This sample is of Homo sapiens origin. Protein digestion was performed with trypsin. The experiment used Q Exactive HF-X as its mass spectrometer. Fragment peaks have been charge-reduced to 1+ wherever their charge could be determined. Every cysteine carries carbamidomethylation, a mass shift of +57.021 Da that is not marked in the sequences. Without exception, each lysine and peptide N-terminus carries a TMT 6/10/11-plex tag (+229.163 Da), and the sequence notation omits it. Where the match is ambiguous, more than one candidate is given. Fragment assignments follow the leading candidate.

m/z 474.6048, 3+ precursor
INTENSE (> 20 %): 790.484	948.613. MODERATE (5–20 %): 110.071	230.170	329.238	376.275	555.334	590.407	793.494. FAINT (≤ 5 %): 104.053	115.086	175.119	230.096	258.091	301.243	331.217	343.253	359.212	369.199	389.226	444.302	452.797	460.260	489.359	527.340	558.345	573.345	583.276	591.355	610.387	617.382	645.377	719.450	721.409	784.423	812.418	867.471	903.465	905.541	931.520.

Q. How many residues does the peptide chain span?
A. 8 residues in total.

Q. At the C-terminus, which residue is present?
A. K = lysine.

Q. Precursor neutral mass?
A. 1420.793 Da, which is the difference m/z − 1.00728 multiplied by 3.

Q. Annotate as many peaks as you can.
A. 376.275 (y(1)); 610.387 (y(3)); 867.471 (y(5)); 329.238 (b(1)); 555.334 (b(3)); 812.418 (b(5)); 301.243 (a(1)); 527.340 (a(3)); 784.423 (a(5)); 110.071 (Imm-H); 230.170 (tag ion)

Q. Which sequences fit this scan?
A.
- VPEPCHPK (highly likely)

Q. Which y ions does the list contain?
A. y1, y3 and y5.

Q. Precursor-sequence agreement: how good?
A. Compared with the calculated m/z (474.6040), the error amounts to +1.6 ppm.

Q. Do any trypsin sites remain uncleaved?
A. Zero missed sites.

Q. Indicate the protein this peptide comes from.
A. Cornifin-A (SPRR1A, P35321), residues 45 to 52 (other genes whose proteins hold it: 1).